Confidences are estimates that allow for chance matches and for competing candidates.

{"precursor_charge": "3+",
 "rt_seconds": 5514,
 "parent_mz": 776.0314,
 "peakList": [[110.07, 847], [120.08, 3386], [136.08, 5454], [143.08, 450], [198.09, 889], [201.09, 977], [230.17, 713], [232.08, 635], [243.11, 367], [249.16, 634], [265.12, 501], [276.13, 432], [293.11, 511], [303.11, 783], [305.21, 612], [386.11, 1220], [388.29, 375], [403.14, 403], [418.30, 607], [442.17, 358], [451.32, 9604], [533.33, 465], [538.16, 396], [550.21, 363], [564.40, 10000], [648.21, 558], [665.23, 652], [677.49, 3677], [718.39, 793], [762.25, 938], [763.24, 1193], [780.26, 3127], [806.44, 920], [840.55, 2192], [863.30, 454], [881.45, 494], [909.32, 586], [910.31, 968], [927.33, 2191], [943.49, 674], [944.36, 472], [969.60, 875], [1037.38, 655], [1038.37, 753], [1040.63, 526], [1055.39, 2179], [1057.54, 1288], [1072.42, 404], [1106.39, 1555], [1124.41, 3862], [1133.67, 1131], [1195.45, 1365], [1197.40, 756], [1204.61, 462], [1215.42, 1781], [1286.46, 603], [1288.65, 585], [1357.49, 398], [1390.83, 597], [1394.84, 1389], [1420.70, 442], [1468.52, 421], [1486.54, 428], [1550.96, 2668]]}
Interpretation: QNC(cam)FDDFQC(cam)AAEYLIK(tmtpro) (very high)
Error: -0.3 ppm
Matched intensity: 72%
Neutral mass: 2325.072 Da
Order taken from the database: Q1-N2
Assigned peaks: y1 = 451.32, y2 = 564.40, y3 = 677.49, y4 = 840.55, y5 = 969.60, y6 = 1040.63, b2 = 243.11, b3 = 403.14, b4 = 550.21, b5 = 665.23, b6 = 780.26, b7 = 927.33, b8 = 1055.39, b9 = 1215.42, b10 = 1286.46, b11 = 1357.49, b12 = 1486.54, b3-NH3 = 386.11, b5-NH3 = 648.21, b6-H2O = 762.25, b6-NH3 = 763.24, b7-H2O = 909.32, b7-NH3 = 910.31, b8-H2O = 1037.38, b8-NH3 = 1038.37, b9-H2O = 1197.40, b12-H2O = 1468.52, internal-AA = 143.08, internal-AE = 201.09, internal-C(cam)A = 232.08, internal-EY-CO = 265.12, internal-FQ = 276.13, internal-EY = 293.11, internal-C(cam)AA = 303.11, internal-C(cam)FDD = 538.16, imm. F = 120.08, imm. Y = 136.08, tag ion = 305.21

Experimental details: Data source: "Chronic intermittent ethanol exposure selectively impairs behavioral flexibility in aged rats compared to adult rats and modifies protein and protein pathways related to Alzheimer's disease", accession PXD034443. The origin of the sample is Rattus norvegicus. The sample: material: hippocampus; time: young adult (8 weeks old at start); tmt mix: ethanol gavage and water gavage rats; fraction: 18. Enzyme: trypsin. MS used: Q Exactive HF.